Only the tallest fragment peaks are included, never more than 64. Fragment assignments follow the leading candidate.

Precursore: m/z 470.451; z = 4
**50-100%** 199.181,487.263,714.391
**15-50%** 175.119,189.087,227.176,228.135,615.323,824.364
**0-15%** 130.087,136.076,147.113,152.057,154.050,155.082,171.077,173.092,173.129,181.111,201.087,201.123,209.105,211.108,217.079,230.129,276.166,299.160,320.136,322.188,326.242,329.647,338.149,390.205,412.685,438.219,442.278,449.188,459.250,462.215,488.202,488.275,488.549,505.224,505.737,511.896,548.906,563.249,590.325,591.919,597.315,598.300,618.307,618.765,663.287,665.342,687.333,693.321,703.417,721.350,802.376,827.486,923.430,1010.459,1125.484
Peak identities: 175.119 is y_1, 189.087 is a_2, 217.079 is b_2, 230.129 is y_3^2+, 322.188 is y_2, 412.685 is y_6^2+, 459.250 is y_3, 462.215 is y_7^2+, 505.737 is y_8^2+, 511.896 is y_13^3+, 563.249 is y_9^2+, 618.765 is y_10-H2O^2+, 663.287 is y_11^2+, 693.321 is y_5, 824.364 is y_6, 923.430 is y_7, 1010.459 is y_8, 1125.484 is y_9
Suggested sequence: SEEAHAEDSVMD(-h2o)HHFR
Certainty: strong
Bond coverage: 11 of 15 | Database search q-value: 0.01 | Protein: SERPINE1 mRNA-binding protein 1 (SERBP1, Q8NC51) | Species: Homo sapiens | Neutral mass: 1877.775 Da | Order not fixed by the main ion series: S1-E2, A4-H5, A6-E7, D12-H13

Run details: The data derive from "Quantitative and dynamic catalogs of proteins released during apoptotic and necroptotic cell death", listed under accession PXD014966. The sample was taken from Homo sapiens. Protease for the digest: trypsin. The peptide ions were fragmented by HCD.